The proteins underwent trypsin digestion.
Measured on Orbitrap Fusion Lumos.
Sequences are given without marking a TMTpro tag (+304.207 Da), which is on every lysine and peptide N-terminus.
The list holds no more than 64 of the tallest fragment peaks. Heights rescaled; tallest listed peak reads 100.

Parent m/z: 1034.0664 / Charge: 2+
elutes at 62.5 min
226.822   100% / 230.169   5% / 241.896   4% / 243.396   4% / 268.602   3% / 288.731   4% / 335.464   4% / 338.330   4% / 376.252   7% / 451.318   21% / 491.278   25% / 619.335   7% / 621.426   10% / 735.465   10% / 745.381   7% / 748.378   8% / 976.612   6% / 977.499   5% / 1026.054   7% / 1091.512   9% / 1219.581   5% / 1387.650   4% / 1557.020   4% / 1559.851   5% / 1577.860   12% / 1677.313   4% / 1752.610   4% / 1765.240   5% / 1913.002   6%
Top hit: AN(deam)GAEIDDGAINGIK (0.99)
Calculated mass: 2066.1141 Da; Share of listed intensity explained: 36%; Cleavages seen: 9 of 14; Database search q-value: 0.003; Measured neutral mass: 2066.118 Da; Order not shown by the fragments: G3-A4, I6-D8, G9-A10, G13-I14
Fragment ions:
b1+: 376.252
y1+: 451.318
b2+: 491.278
b4+: 619.335
y3+: 621.426
y4+: 735.465
b5+: 748.378
y7+: 976.612
b8+: 1091.512
b10+: 1219.581